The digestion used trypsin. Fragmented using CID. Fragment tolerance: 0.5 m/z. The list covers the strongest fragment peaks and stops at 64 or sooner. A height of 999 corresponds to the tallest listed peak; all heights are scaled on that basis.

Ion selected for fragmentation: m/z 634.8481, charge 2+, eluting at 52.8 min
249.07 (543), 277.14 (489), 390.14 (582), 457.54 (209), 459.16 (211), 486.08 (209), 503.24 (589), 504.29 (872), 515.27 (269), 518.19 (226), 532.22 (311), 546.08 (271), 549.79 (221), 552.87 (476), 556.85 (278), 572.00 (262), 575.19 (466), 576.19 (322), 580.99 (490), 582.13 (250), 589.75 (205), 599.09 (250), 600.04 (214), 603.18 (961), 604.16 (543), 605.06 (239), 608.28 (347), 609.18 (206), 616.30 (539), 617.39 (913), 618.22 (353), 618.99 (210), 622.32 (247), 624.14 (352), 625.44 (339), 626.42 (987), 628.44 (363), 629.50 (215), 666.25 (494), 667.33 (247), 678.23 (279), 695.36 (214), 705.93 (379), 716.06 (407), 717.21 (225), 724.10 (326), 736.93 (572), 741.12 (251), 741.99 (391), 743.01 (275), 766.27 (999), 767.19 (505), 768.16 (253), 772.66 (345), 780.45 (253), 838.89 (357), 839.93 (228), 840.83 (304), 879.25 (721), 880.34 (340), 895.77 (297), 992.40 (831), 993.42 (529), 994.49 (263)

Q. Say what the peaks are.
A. [(249.07, "a2+"), (277.14, "b2+"), (390.14, "b3+"), (503.24, "b4+"), (546.08, "y5+"), (603.18, "y6+"), (625.44, "prec-H2O++"), (666.25, "b5+"), (667.33, "b5+ 13C"), (766.27, "y7+"), (767.19, "y7+ 13C"), (780.45, "b7+"), (879.25, "y8+"), (880.34, "y8+ 13C"), (992.40, "y9+"), (993.42, "y9+ 13C")]

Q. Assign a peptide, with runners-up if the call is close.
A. YIILYGGDNLK (prob. 99%)

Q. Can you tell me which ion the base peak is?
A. For m/z 766.27, the assignment is y7+: the last 7 residues (YGGDNLK), charge 1+.

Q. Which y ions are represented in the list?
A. y5, y6, y7, y8 and y9.

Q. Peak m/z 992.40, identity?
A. The m/z 992.40 peak is y9+, meaning the last 9 residues (ILYGGDNLK), charge 1+.